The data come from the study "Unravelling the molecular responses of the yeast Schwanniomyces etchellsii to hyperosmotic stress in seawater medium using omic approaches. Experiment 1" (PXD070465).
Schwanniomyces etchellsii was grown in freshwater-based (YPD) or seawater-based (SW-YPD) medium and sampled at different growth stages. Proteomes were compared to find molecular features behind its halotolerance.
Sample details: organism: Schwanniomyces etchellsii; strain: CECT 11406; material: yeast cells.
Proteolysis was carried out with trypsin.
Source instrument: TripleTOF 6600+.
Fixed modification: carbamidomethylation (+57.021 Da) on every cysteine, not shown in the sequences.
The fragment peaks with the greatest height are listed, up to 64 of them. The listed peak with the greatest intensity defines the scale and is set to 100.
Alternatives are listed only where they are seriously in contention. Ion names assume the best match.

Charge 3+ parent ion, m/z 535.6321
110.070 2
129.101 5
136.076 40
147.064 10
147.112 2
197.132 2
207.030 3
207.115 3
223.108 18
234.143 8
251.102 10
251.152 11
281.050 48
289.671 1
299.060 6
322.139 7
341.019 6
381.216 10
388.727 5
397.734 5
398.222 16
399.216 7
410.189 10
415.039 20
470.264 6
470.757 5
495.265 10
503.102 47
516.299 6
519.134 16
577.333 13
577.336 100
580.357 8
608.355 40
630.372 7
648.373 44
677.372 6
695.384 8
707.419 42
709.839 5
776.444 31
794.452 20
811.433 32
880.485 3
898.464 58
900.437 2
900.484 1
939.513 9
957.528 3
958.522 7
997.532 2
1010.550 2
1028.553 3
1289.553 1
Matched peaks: 110.070 Imm-H, 129.101 y1-H2O, 136.076 Imm-Y, 147.112 y1, 223.108 int. SY-CO, 234.143 y2, 251.102 int. SY, 251.152 b2, 322.139 int. SYA, 381.216 y3, 388.727 b7-H2O++, 397.734 b7++, 398.222 b3, 470.264 b8-H2O++, 495.265 b4, 577.333 y5, 580.357 a5, 608.355 b5, 630.372 y6-H2O, 648.373 y6, 677.372 b12-H2O++, 707.419 b6, 776.444 b7-H2O, 794.452 b7, 811.433 y7, 898.464 y8, 939.513 b8-H2O, 957.528 b8, 997.532 y9, 1010.550 b9-H2O, 1028.553 b9
Candidate sequences:
1. IHFPLVSYAPVFSK (99%)
Monoisotopic mass: 1603.8762 Da
Precursor mass error: -1.1 ppm
Intensity explained: 60%
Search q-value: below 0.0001
Order not shown by the fragments: I1-H2, P10-V11